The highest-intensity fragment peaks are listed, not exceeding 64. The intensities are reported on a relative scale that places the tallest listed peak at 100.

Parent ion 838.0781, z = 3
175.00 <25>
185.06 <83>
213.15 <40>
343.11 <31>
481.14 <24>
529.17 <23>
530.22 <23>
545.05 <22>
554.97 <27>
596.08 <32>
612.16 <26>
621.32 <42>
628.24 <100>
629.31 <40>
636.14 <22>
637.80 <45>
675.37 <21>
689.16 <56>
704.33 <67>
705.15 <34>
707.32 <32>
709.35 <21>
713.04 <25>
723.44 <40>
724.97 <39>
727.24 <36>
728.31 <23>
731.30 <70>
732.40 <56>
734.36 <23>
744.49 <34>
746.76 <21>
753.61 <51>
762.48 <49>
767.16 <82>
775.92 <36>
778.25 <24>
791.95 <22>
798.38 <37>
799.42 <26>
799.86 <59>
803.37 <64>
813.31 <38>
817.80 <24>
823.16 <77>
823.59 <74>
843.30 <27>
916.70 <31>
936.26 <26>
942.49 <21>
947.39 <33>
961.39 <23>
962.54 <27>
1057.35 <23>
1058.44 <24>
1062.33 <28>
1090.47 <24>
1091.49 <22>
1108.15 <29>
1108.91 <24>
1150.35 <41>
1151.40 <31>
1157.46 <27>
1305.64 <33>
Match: VIADYGNDETESKEYAVTLAPAR
How sure: 0.99
Chemical formula: C109H170N28O40; Calculated mass: 2511.2129 Da; Bonds covered: 11 of 22; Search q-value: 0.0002; Protein: ATPase (AAA+ superfamily)-like (Tery_3115, Q10ZS6); Residues: 895-917; Organism: Trichodesmium erythraeum; Residues the ladder does not order: V1-I2, A3-D4, Y5-G6, N7-E11, S12-K13, T18-A20, P21-A22
Peak labels:
  175.00 y1
  343.11 y3
  628.24 y6
  727.24 y7
  798.38 y8
  961.39 y9
  481.14 y9^2+
  1090.47 y10
  1305.64 y12
  947.39 y17^2+
  1057.35 y19^2+
  1150.35 y21^2+
  213.15 b2
  185.06 a2
  709.35 y7-H2O or y13-NH3^2+
  629.31 y6 isotope

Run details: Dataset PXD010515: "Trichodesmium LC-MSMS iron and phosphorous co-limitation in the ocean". The sample under study is from Trichodesmium erythraeum IMS101. Sample conditions: strain: IMS101. The protein sample was treated with trypsin for digestion. The instrument in this experiment was Orbitrap Fusion. Fragment tolerance: 0.5 m/z.